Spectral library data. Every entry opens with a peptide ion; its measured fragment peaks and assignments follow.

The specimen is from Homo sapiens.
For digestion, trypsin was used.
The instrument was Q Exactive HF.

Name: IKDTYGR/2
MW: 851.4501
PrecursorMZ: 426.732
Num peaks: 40
110.0715 9
110.0965 2
112.0873 2 imm. R-NH3
118.0866 5
129.1026 100
130.0870 3
136.0760 10 imm. Y
147.1132 4
154.0866 28
155.0923 2
157.6080 3
158.0931 3 y1-NH3
171.1131 3
172.0969 17
175.1196 9 y1
192.1234 5
197.1289 19
215.1146 3 y2-NH3
232.1411 3 y2
237.1236 4
242.1869 2 b2
242.6609 7
245.1509 2
263.1609 3
270.1808 5
272.1255 2
288.1925 12
361.6783 9 y6-NH3++
370.1914 15 y6++
378.1784 3 y3-NH3
379.2565 3
395.2045 4 y3
399.2495 4
409.2197 2
496.2526 26 y4
575.3778 3
593.2695 4 y5-H2O
594.2577 3 y5-NH3
611.2800 75 y5
739.3757 21 y6
ID confidence: almost certain, 99%

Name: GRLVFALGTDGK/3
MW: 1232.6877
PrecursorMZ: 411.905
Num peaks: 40
110.0713 22
120.0811 100 imm. F
129.1026 40 y1-H2O
130.0870 12 y1-NH3
136.0768 10
147.1133 20 y1
157.1342 12
159.0771 8 int. GT
175.1192 18
183.1133 7
186.1250 10 y2-H2O
197.1042 8 b2-NH3
197.1279 6
199.1803 15
199.6487 10
201.1235 7
204.1349 54 y2
214.1308 15 b2
273.1833 12
308.7021 11
319.1617 24 y3
327.2151 10 b3
329.1955 19
394.2820 10
398.2888 17 a4
420.2110 9 y4
426.2831 34 b4
452.3030 7
459.2207 19 y5-H2O
477.2318 75 y5
495.2738 8
495.7635 7
497.3219 6
545.3574 23 a5
573.3528 42 b5
590.3162 23 y6
616.3938 46 a6
644.3901 66 b6
661.3521 12 y7
695.3745 6
ID confidence: almost certain, 99%